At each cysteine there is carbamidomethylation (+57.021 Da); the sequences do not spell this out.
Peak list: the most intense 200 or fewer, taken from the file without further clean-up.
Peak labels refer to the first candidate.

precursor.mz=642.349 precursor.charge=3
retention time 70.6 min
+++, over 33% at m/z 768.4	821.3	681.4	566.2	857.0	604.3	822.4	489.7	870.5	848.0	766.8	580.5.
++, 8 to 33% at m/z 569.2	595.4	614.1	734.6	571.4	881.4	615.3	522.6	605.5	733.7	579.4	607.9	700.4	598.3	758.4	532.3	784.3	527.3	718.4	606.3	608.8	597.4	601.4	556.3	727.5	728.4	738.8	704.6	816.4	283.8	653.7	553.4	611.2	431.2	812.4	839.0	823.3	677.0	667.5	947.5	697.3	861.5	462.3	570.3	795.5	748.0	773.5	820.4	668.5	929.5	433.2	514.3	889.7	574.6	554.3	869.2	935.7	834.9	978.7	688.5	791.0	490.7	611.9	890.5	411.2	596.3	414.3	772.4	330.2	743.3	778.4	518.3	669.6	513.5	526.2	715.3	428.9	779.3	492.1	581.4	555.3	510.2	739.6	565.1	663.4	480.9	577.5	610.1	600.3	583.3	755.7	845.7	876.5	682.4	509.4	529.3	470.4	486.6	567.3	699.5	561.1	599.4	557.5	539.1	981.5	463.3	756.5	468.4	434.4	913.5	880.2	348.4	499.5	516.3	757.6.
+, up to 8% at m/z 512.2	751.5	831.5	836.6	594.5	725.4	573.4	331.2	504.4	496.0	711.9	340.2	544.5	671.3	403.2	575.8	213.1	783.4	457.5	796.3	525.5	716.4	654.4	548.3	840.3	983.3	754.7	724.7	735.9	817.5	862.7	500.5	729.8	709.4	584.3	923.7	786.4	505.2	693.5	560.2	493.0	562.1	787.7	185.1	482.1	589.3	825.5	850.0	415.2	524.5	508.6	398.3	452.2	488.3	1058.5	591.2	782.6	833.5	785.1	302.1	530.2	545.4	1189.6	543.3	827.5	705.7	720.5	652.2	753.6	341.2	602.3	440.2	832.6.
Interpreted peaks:
- 681.4: y6
- 768.4: y7 +S
- 881.4: y8 +L
- 489.7: y9(2+) +P
- 518.3: y10(2+) +G
- 604.3: y12(2+) +GD
- 697.3: y14(2+) +SV
- 748.0: y15(2+) +T
- 821.3: y16(2+) +F
- 857.0: y17(2+) +A
- 913.5: y18(2+) +L
- 213.1: b2 +VL
- 431.2: b4 +AF
- 532.3: b5 +T
- 718.4: b7 +SV
- 947.5: b10 +GDG
- 579.4: b12(2+) +PL
- 566.2: y5-18
- 185.1: a2
- 567.3: y5-18 isotope
- 682.4: y6 isotope
Ranked matches: {"VLAFTSVGDGPLSD(-18.01)PIQVK": "tentative, 45%", "something unlisted": "tentative, 55%"}
Observed mass: 1924.025 Da

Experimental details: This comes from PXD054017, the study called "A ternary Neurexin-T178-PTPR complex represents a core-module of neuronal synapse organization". The study's record names Mus musculus and Rattus norvegicus. Recorded for this sample: material: brain membrane fraction; treatment: affinity purification with anti-PTPRS; method: Orbitrap Elite, CID top10. Proteolysis: trypsin. The fragments were produced by CID. Fragments were measured at unit resolution, so match them within 0.5 m/z.